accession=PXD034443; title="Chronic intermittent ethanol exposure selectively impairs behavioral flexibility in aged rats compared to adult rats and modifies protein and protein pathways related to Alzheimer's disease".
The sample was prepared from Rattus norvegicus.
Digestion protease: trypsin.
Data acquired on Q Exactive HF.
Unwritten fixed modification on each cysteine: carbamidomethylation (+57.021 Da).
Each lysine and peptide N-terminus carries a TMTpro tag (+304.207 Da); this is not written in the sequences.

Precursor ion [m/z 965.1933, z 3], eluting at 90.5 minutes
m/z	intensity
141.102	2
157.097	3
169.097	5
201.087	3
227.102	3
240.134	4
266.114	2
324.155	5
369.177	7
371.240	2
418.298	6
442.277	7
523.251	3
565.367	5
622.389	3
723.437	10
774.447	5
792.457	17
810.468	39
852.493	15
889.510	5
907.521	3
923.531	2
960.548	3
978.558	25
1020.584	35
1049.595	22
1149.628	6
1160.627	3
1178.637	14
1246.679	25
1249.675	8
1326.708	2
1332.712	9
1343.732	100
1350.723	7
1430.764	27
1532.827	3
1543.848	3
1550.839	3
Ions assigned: {"371.240": "y3", "442.277": "y4", "852.493": "y8", "923.531": "y9", "1020.584": "y10", "1149.628": "y11", "1246.679": "y12", "1343.732": "y13", "1430.764": "y14", "1543.848": "y15", "418.298": "b1", "565.367": "b2", "622.389": "b3", "723.437": "b4", "810.468": "b5", "907.521": "b6", "978.558": "b7", "1049.595": "b8", "1178.637": "b9", "1249.675": "b10", "1350.723": "b11", "1550.839": "b13", "1326.708": "y13-NH3", "792.457": "b5-H2O", "889.510": "b6-H2O", "960.548": "b7-H2O", "1160.627": "b9-H2O", "1332.712": "b11-H2O", "1532.827": "b13-H2O", "141.102": "internal PA-CO", "169.097": "internal PA", "201.087": "internal AE", "227.102": "internal PE", "240.134": "internal PAA", "324.155": "internal PPE", "369.177": "internal PAAE"}
Interpretation: LFGTSPAAEATISPPEPAPALEAPVR
Confidence: near certain
Precursor mass error: +0.8 ppm | Cleavages seen: 20 of 25 | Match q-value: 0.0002 | From protein: Rab-like protein 6 (Rabl6, A6JT87) | Precursor neutral mass: 2892.558 Da | Order taken from the database: P19-E22, P24-R26